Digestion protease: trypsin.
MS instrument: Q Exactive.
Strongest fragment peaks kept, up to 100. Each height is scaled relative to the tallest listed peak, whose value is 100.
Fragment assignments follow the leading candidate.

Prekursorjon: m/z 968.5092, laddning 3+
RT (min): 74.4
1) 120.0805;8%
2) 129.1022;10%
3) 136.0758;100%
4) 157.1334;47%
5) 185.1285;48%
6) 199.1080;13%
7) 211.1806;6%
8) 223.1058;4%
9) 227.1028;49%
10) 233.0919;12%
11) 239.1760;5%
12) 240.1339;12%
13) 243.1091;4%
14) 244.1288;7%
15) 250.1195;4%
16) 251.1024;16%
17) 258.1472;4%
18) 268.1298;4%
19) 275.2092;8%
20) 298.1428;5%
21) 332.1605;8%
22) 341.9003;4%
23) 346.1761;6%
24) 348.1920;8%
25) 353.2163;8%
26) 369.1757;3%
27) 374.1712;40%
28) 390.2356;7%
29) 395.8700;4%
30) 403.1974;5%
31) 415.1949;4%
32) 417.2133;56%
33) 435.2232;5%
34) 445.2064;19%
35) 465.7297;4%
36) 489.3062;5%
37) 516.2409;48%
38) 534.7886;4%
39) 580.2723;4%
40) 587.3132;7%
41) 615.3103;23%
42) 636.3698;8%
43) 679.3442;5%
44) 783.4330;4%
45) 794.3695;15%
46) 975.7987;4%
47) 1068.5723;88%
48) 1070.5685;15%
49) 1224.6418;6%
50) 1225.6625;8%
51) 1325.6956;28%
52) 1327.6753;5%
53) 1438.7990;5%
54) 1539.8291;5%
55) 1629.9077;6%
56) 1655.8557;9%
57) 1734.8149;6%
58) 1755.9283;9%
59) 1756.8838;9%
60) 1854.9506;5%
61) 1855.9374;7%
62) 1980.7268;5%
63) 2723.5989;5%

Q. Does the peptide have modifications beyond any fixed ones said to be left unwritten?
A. Nope.

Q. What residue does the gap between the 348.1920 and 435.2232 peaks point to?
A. The match is serine (S): gap 87.0312, residue mass 87.0320.

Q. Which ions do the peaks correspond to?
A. 275.2092 [y2], 390.2356 [y3], 489.3062 [y4], 636.3698 [y5], 783.4330 [y6], 1068.5723 [y9], 534.7886 [y9++], 1224.6418 [y11], 1325.6956 [y12], 1438.7990 [y13], 1539.8291 [y14], 1755.9283 [y16], 1854.9506 [y17], 185.1285 [b2], 348.1920 [b3], 435.2232 [b4], 129.1022 [y1-H2O], 417.2133 [b4-H2O], 157.1334 [a2], 199.1080 [internal-PT], 223.1058 [internal-YS-CO], 227.1028 [internal-PE], 233.0919 [internal-YS-H2O], 240.1339 [internal-TGV-H2O], 244.1288 [internal-DK], 251.1024 [internal-YS], 258.1472 [internal-TGV], 374.1712 [internal-PEF], 445.2064 [internal-PEFA], 516.2409 [internal-PEFAA], 580.2723 [internal-PTSFF], 615.3103 [internal-PEFAAV], 679.3442 [internal-PTSFFV], 120.0805 [imm(F)], 136.0758 [imm(Y)]

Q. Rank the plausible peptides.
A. ALYSVPEFAAVTDTLTGVPTSFFVDKK
Conf.: 99%

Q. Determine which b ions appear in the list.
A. b2, b3 and b4.

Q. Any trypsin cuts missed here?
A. Total missed: 1 (after K26).